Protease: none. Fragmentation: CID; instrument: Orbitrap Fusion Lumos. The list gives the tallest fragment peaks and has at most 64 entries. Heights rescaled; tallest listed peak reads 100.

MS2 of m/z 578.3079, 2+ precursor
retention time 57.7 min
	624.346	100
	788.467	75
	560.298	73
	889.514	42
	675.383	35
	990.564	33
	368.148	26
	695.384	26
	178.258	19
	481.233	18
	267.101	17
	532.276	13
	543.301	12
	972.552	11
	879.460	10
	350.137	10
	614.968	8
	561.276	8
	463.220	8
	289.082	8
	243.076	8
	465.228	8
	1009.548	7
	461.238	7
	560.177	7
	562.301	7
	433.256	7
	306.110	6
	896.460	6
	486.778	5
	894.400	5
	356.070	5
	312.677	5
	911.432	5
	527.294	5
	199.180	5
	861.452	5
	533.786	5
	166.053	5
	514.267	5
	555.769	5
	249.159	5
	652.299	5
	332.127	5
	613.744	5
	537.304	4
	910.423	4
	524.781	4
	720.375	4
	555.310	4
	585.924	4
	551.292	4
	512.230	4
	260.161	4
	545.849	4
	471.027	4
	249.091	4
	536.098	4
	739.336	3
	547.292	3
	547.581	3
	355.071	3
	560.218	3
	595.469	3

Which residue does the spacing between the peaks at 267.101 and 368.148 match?
The gap comes to 101.047. The residue that fits is threonine (T), residue mass 101.048.

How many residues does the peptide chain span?
9 residues.

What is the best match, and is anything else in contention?
YLRELLTTM[Oxidation] - 99%

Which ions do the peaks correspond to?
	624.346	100 unassigned
	788.467	75 b6
	560.298	73 unassigned
	889.514	42 b7
	675.383	35 b5
	990.564	33 b8
	368.148	26 y3
	695.384	26 unassigned
	178.258	19 unassigned
	481.233	18 y4
	267.101	17 y2
	532.276	13 unassigned
	543.301	12 unassigned
	972.552	11 b8-H2O
	879.460	10 y7
	350.137	10 y3-H2O
	614.968	8 unassigned
	561.276	8 unassigned
	463.220	8 y4-H2O
	289.082	8 unassigned
	243.076	8 unassigned
	465.228	8 unassigned
	1009.548	7 unassigned
	461.238	7 unassigned
	560.177	7 unassigned
	562.301	7 b4
	433.256	7 b3
	306.110	6 unassigned
	896.460	6 unassigned
	486.778	5 b8-H2O²⁺
	894.400	5 unassigned
	356.070	5 unassigned
	312.677	5 unassigned
	911.432	5 unassigned
	527.294	5 unassigned
	199.180	5 unassigned
	861.452	5 y7-H2O
	533.786	5 unassigned
	166.053	5 y1
	514.267	5 unassigned
	555.769	5 unassigned
	249.159	5 a2
	652.299	5 unassigned
	332.127	5 unassigned
	613.744	5 unassigned
	537.304	4 unassigned
	910.423	4 unassigned
	524.781	4 unassigned
	720.375	4 unassigned
	555.310	4 unassigned
	585.924	4 unassigned
	551.292	4 unassigned
	512.230	4 unassigned
	260.161	4 unassigned
	545.849	4 unassigned
	471.027	4 unassigned
	249.091	4 y2-H2O
	536.098	4 unassigned
	739.336	3 unassigned
	547.292	3 unassigned
	547.581	3 unassigned
	355.071	3 unassigned
	560.218	3 unassigned
	595.469	3 unassigned

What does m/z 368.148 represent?
m/z 368.148 is identified as y3, representing the last 3 residues (TTM), charge 1+.

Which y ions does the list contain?
y1, y2, y3, y4 and y7.